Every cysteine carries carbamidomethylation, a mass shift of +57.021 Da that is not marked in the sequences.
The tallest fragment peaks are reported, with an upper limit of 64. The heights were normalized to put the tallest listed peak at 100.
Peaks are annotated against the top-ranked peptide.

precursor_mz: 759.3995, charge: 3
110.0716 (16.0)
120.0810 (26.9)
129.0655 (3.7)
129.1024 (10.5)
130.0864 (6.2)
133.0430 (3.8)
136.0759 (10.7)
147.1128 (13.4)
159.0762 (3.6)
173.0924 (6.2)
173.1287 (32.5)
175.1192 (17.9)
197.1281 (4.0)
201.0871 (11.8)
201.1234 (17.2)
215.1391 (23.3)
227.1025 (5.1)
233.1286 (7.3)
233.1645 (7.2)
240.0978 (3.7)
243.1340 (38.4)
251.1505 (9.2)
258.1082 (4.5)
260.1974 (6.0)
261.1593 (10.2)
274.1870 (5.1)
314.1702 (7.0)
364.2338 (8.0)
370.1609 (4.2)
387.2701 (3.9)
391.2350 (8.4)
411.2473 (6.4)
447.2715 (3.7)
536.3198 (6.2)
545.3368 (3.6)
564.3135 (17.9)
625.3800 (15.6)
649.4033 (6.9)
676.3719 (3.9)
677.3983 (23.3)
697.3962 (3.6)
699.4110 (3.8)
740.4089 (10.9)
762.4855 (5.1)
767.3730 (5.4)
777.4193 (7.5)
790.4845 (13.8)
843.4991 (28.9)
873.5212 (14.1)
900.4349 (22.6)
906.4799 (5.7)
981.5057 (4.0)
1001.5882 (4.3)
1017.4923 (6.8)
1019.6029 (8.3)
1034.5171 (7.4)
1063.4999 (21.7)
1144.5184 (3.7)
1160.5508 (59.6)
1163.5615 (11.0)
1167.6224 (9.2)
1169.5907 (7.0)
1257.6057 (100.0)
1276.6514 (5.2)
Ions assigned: 175.1192 (y1 +R) | 274.1870 (y2 +V) | 411.2473 (y3 +H) | 625.3800 (y5 +TL) | 740.4089 (y6 +D) | 900.4349 (y7 +C) | 1063.4999 (y8 +Y) | 1160.5508 (y9 +P) | 1257.6057 (y10 +P) | 201.0871 (b2 +AE) | 314.1702 (b3 +L) | 564.3135 (b5 +LH) | 677.3983 (b6 +L) | 790.4845 (b7 +L) | 873.5212 (b8-H2O) | 1001.5882 (b9-H2O) | 173.0924 (a2) | 536.3198 (a5) | 649.4033 (a6) | 762.4855 (a7) | 197.1281 (internal-LT-H2O) | 215.1391 (internal-LT) | 243.1340 (internal-EL) | 251.1505 (internal-LH) | 364.2338 (internal-LLH) | 110.0716 (Imm-H) | 133.0430 (Imm-C(cam)) | 136.0759 (Imm-Y)
Matches:
#1 AELLHLLTQPPYCDTLHVR	very strong
Formula: C102H162N28O29S; Mass error: -0.7 ppm; Matched intensity: 62%; Bond coverage: 14 of 18; Protein's organism: Spodoptera frugiperda; Observed mass: 2275.177 Da

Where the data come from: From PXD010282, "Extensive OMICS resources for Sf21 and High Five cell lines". Species listed for the study: Spodoptera frugiperda and Trichoplusia ni. Sample conditions: strain: Sf21; material: cells; extract: tryptic peptides, high pH reversed-phase prefractionated; method: MaxQuant Andromeda peak list, HCD FTMS. Protease: trypsin. Fragment peaks have been charge-reduced to 1+ wherever their charge could be determined.